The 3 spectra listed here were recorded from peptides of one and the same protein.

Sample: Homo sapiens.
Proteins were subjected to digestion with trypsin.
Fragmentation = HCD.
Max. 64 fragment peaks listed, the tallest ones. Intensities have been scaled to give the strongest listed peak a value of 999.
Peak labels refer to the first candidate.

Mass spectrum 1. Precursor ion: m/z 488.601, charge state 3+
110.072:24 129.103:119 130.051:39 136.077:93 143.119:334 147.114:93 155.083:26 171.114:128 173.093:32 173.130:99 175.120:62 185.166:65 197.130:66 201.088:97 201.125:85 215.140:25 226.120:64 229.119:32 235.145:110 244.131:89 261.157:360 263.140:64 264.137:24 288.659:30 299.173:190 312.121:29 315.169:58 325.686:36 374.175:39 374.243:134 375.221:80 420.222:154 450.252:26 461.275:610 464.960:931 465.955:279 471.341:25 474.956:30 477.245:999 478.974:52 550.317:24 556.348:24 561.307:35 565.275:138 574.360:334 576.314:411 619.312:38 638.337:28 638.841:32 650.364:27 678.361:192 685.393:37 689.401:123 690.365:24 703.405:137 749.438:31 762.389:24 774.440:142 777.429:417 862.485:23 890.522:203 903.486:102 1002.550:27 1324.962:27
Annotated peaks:
147.114 → y1
261.157 → y2
374.243 → y3
461.275 → y4
574.360 → y5
703.405 → y6
774.440 → y7
903.486 → y8
1002.550 → y9
171.114 → b2
299.173 → b3
561.307 → b5
129.103 → y1-H2O
244.131 → y2-NH3
556.348 → y5-H2O
685.393 → y6-H2O
638.337 → y11-H2O 2+
143.119 → a2
315.169 → SIN internal
136.077 → imm(Y)
638.841 → y11-H2O 2+ isotope
Best hit: GLQYVEAEISINK - 99%

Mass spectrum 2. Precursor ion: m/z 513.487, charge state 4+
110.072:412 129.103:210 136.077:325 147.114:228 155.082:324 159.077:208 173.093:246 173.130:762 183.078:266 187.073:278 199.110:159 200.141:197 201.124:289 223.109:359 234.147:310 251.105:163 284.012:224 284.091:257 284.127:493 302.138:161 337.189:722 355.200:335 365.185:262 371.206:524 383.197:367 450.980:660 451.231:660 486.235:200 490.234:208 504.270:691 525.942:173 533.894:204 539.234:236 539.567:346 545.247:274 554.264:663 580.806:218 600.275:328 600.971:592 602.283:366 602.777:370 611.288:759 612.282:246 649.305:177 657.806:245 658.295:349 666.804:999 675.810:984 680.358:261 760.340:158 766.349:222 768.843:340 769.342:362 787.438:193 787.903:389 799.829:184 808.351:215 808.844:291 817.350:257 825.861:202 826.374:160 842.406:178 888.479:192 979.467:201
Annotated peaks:
147.114 → y1
234.147 → y2
371.206 → y3
486.235 → y4
600.275 → y5
842.406 → y7
979.467 → y8
490.234 → y8 2+
554.264 → y10 2+
611.288 → y11 2+
675.810 → y12 2+
768.843 → y14 2+
825.861 → y15 2+
302.138 → b3
129.103 → y1-H2O
602.283 → y11-H2O 2+
602.777 → y11-NH3 2+
666.804 → y12-H2O 2+
817.350 → y15-NH3 2+
183.078 → b2-H2O
284.127 → b3-H2O
383.197 → b4-H2O
173.093 → a2
159.077 → GE-CO internal
173.130 → TV-CO internal
187.073 → GE internal
201.124 → TV internal
451.231 → AHEI internal
110.072 → imm(H)
769.342 → y14 2+ isotope
Best hit: EATVNGEENGAHEINN(deam)HSK - 95%

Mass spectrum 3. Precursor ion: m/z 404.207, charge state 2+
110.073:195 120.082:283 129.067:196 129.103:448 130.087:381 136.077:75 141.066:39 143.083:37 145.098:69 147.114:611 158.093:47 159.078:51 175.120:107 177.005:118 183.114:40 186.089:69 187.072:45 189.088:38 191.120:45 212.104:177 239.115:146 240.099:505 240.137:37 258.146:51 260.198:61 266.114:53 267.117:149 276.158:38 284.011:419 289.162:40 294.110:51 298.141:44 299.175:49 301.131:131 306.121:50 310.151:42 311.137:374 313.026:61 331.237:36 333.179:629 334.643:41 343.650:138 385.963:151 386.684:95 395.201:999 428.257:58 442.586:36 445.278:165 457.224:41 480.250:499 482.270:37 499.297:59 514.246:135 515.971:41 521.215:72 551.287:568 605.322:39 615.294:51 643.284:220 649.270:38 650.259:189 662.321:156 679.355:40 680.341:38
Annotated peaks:
147.114 → y1
276.158 → y2
333.179 → y3
480.250 → y4
551.287 → y5
129.103 → y1-H2O
130.087 → y1-NH3
258.146 → y2-H2O
662.321 → y6-NH3
239.115 → b2-H2O
240.099 → b2-NH3
310.151 → b3-H2O
311.137 → b3-NH3
457.224 → b4-H2O
514.246 → b5-H2O
643.284 → b6-H2O
395.201 → prec-H2O 2+
159.078 → GE-CO internal
187.072 → GE internal
120.082 → imm(F)
Best hit: QQAFGEK - 99%

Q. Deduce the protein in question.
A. F-box-like/WD repeat-containing protein TBL1Y (TBL1Y, Q9BQ87).

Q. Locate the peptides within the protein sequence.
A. GLQYVEAEISINK (56-68), QQAFGEK (96-102), EATVNGEENGAHEINNHSK (139-157).

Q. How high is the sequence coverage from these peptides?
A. 39 of 522 amino acid residues (7%).